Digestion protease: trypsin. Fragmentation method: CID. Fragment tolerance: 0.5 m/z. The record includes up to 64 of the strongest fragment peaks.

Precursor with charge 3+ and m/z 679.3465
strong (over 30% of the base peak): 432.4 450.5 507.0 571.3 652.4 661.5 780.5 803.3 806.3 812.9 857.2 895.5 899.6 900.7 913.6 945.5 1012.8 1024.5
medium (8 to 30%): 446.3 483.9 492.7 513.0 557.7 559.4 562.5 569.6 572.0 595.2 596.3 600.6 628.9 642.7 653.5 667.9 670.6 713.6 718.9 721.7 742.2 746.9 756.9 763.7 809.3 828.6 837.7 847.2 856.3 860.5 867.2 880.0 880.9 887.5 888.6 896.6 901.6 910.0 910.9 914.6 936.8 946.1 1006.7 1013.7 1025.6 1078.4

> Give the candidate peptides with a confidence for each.
1. VSVKDIADAIEDQGYDVAK	near certain, 99%

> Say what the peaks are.
432.4 [y4], 652.4 [y6], 780.5 [y7], 895.5 [y8], 1024.5 [y9], 513.0 [y9++], 569.6 [y10++], 713.6 [b7], 828.6 [b8], 899.6 [b9], 450.5 [b9++], 1012.8 [b10], 507.0 [b10++], 571.3 [b11++], 628.9 [b12++], 721.7 [b14++], 803.3 [b15++], 860.5 [b16++], 910.0 [b17++], 945.5 [b18++], 653.5 [y6 iso1], 896.6 [y8 iso1], 900.7 [b9 iso1], 1013.7 [b10 iso1], 1025.6 [y9 iso1]

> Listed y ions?
y4, y6, y7, y8, y9 and y10.